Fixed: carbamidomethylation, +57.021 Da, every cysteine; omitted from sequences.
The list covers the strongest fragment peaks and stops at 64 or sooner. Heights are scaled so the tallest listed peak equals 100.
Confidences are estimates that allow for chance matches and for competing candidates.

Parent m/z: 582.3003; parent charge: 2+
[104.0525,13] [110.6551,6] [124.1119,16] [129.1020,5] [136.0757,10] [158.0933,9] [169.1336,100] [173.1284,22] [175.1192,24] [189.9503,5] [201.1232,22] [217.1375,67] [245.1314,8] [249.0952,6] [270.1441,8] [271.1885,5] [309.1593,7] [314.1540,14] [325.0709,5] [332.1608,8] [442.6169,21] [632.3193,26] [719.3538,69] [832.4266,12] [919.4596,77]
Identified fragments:
y(1) +R: 175.1192
y(5): 632.3193
y(6) +S: 719.3538
y(7) +I: 832.4266
y(8) +S: 919.4596
b(2) +LM: 245.1314
b(3) +S: 332.1608
y(1)-NH3: 158.0933
b(3)-H2O: 314.1540
a(2): 217.1375
int(SI-CO): 173.1284
int(SI): 201.1232
Imm-M: 104.0525
Top hit: LMSISPTQMR (99%)
Modifications: none | Molecular formula: C48H86N14O15S2 | Precursor mass error: +1.9 ppm | Bond coverage: 5 of 9 | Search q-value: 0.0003 | Order taken from the database: L1-M2, P6-M9

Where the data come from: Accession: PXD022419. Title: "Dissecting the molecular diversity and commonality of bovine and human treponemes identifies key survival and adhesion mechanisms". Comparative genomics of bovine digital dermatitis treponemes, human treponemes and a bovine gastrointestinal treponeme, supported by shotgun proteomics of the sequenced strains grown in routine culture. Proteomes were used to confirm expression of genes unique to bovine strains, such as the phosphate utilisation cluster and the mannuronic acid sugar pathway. Cell pellets lysed in SDS/DTT with heating and sonication, FASP digestion with trypsin, desalted; nanoLC on a 50 cm C18 column with a 90 min gradient; Q Exactive data-dependent top-10 HCD. Sample details: material: cell pellet. The proteins had been digested by trypsin. Tandem mass spectra were obtained on Q Exactive.